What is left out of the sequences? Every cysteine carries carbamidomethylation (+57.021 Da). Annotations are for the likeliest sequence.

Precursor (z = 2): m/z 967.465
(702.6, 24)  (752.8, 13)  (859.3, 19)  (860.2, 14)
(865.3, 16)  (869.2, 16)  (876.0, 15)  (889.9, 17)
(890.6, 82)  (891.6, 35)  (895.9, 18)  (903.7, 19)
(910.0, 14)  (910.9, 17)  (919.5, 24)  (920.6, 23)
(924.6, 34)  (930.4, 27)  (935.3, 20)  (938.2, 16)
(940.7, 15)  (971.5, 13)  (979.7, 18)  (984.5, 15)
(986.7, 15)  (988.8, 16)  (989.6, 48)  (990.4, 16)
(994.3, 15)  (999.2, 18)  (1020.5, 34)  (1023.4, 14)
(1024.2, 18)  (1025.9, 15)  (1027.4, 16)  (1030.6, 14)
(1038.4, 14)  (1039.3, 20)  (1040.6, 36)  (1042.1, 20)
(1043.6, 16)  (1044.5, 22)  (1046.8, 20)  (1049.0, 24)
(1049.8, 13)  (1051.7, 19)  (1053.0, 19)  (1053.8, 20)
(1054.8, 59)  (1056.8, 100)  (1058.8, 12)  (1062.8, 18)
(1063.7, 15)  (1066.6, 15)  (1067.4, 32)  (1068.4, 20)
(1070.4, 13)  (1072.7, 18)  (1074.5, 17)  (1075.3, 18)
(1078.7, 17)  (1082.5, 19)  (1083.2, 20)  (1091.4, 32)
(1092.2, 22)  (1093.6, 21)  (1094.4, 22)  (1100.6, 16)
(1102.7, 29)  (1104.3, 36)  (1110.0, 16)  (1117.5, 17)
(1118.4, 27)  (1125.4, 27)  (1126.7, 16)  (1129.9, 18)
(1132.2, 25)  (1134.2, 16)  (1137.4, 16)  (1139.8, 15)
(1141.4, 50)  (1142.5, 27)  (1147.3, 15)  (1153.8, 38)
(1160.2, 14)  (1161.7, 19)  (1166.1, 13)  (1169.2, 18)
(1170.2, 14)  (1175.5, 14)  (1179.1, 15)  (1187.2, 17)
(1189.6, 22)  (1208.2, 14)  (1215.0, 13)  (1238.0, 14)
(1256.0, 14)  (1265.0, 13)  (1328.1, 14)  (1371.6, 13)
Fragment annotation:
  890.6 y7
  989.6 y8 +V
  1044.5 b10
  1141.4 b11 +P
  891.6 y7 isotope
  990.4 y8 isotope
  1142.5 b11 isotope
Assignment: DDANGEDVEVPFICIKL
Estimated confidence: 90%
Mods: only the fixed ones
Formula: C84H132N20O30S
Source protein: Ubiquitin-activating enzyme E1 1 (ptr3, O94609)
Position in protein: 996-1012
Neutral mass: 1932.915 Da
Stretches of unproven order: D1-E9, F12-L17

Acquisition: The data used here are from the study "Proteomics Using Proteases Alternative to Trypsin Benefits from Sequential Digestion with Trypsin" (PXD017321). The biological source of the sample is Schizosaccharomyces pombe OY26. Sample details: strain: oy26; material: whole cell lysate; extract: in-gel digest with AspN. Digestion: Asp-N. How were the spectra acquired? On LTQ Orbitrap Elite, using CID. Fragment tolerance: 0.5 m/z.